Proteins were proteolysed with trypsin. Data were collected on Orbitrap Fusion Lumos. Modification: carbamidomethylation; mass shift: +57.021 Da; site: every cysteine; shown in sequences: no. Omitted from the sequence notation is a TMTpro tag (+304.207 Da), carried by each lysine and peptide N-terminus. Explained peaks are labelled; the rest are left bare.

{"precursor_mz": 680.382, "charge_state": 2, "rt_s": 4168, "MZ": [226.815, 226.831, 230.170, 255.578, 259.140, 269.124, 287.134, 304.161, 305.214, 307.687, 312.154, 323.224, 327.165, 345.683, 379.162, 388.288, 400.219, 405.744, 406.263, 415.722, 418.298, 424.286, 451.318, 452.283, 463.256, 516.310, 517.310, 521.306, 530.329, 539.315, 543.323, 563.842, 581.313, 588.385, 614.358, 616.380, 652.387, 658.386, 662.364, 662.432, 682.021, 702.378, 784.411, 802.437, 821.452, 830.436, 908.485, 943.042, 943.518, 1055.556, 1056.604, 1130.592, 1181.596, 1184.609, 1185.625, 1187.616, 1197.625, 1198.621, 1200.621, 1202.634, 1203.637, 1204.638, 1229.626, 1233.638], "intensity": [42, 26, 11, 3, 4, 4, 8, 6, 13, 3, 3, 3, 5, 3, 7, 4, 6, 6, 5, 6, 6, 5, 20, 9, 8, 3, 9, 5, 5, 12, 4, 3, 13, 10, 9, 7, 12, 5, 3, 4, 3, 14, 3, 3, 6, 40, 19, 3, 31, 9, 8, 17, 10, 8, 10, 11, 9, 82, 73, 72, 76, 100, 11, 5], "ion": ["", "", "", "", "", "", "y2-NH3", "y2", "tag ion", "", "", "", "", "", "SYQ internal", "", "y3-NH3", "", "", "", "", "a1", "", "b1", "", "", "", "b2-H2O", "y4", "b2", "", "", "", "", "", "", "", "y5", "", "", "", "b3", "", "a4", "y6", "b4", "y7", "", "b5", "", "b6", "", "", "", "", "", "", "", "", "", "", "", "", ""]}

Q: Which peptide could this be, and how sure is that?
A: {"FSYQLIER": 0.99}

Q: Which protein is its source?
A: rRNA methyltransferase (Bd0690, Q6MPZ8), residues 113 to 120.

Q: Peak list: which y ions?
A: y2, y4, y5, y6 and y7.

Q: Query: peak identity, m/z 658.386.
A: Identity of m/z 658.386: y5 - the last 5 residues (QLIER), charge 1+.